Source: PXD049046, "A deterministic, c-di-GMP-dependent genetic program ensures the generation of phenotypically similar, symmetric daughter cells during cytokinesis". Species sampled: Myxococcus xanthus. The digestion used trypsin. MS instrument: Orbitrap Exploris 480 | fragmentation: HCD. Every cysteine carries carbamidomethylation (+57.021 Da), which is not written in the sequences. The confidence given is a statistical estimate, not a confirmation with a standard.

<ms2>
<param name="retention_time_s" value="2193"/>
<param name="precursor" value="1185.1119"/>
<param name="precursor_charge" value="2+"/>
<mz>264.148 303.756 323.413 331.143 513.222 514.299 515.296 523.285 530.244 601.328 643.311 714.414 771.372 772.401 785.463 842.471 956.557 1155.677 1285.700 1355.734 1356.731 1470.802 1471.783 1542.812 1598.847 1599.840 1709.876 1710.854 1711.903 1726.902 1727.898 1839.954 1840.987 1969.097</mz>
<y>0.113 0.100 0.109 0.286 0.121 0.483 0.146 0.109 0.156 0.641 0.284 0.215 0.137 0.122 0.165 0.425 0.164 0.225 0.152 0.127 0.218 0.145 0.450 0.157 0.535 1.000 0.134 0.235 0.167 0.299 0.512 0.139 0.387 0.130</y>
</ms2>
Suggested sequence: MAQAQLQGADAESLLGALSPLER
P(correct): 99%
Modifications: none; Share of listed intensity explained: 69%; Bond coverage: 12 of 22; Observed mass: 2368.209 Da
Peak labels:
  514.299 y4
  601.328 y5
  714.414 y6
  785.463 y7
  842.471 y8
  1155.677 y11
  1355.734 y13
  1470.802 y14
  1598.847 y16
  1726.902 y17
  1839.954 y18
  331.143 b3
  530.244 b5
  643.311 b6
  771.372 b7
  1709.876 y17-NH3
  513.222 b5-NH3
  1599.840 y16 isotope
  1727.898 y17 isotope